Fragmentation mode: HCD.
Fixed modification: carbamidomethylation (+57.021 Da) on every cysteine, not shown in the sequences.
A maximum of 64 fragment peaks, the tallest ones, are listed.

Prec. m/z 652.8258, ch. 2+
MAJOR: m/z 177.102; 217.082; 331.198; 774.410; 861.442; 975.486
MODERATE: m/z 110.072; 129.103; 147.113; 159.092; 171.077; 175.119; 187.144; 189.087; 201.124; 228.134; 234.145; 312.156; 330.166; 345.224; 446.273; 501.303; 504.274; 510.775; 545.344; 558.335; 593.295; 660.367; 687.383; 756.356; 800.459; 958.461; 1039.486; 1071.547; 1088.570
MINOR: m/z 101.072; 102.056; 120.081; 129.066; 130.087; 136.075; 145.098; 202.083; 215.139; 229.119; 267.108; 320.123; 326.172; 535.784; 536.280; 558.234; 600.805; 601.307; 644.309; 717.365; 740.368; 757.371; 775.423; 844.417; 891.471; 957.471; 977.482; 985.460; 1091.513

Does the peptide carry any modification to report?
No, none to report.

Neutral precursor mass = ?
(m/z − 1.00728) × 2 = 1303.637 Da.

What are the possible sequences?
TDLNSNDVTGLR [secure, 99%]

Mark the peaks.
175.119 y1 | 189.087 a2 | 201.124 VT internal | 202.083 NS internal | 217.082 b2 | 228.134 LN internal | 229.119 DL internal | 312.156 b3-H2O | 330.166 b3 | 345.224 y3 | 446.273 y4 | 535.784 y10-H2O^2+ | 536.280 y10-NH3^2+ | 545.344 y5 | 593.295 y11-H2O^2+ | 644.309 parent-NH3^2+ | 660.367 y6 | 774.410 y7 | 844.417 y8-NH3 | 861.442 y8 | 957.471 y9-H2O | 958.461 y9-NH3 | 975.486 y9 | 1071.547 y10-NH3 | 1088.570 y10

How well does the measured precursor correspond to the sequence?
m/z (calc) = 652.8257; error = +0.2 ppm.

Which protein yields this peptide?
Pre-mRNA-splicing regulator WTAP (WTAP, Q15007), residues 45 to 56.

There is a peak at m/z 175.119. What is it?
m/z 175.119 is identified as y1, representing the last residue (R), charge 1+.